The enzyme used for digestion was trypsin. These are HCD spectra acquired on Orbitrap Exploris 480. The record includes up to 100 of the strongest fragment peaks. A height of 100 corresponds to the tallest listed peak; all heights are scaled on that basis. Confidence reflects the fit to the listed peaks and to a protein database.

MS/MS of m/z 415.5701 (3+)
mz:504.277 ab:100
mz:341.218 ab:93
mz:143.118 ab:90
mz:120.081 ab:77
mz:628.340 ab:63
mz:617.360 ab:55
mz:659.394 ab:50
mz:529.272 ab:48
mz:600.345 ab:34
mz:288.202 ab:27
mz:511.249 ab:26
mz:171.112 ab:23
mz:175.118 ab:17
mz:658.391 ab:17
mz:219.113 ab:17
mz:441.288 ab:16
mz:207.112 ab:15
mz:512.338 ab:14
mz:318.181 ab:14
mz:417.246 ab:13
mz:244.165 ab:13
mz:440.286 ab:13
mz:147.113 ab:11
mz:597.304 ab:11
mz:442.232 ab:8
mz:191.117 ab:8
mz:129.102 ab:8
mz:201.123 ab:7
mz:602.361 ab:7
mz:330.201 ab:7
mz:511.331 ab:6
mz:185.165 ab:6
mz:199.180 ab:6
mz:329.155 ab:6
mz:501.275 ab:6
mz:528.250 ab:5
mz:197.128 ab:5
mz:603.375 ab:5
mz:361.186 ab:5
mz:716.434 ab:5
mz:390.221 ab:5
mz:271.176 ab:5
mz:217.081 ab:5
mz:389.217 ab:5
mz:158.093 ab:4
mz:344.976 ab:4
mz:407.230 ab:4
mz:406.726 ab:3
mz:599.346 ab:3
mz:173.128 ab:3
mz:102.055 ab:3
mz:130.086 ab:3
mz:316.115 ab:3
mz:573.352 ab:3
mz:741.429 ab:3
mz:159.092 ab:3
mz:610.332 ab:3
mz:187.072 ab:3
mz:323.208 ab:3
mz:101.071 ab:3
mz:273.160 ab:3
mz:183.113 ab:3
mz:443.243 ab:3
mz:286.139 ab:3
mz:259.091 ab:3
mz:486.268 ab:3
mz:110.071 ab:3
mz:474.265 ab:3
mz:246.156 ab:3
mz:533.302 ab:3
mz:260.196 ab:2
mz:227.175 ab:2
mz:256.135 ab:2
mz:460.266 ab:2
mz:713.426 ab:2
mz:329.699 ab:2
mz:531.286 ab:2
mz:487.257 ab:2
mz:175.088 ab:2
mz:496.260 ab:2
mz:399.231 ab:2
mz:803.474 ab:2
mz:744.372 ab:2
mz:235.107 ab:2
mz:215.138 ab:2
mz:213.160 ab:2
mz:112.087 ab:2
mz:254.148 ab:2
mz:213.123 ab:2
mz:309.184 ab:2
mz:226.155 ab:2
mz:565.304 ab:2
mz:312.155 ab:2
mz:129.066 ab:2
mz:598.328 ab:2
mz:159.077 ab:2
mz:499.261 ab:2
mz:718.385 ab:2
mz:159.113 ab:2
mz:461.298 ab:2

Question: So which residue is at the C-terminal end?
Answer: That is arginine (R).

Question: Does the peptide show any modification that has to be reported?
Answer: Modifications to report: none.

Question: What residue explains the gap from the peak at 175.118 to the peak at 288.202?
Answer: The interval measures 113.084 and matches leucine or isoleucine (L/I), residue mass 113.084.

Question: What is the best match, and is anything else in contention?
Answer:
1. RDGLSVISELR | confident, 99%

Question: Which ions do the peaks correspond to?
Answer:
y4: 504.277
b6: 628.340
y5: 617.360
b5: 529.272
a6: 600.345
y2: 288.202
y1: 175.118
y3: 417.246
b3: 329.155
a5: 501.275
y6: 716.434
y2-NH3: 271.176
y1-NH3: 158.093
y5-H2O: 599.346
imm(E): 102.055
b7: 741.429
b6-H2O: 610.332
internal DGL: 286.139
y4-H2O: 486.268
b5-H2O(2+): 256.135
a7: 713.426
y3-H2O: 399.231
imm(R-NH3): 112.087
y5(2+): 309.184
Probable second peptide in the scan: GLFAVPPK [z=2] - y1 147.113, b2 171.112, y2 244.165, b3 318.181, y3 341.218, b4 389.217, y4 440.286, y6 658.391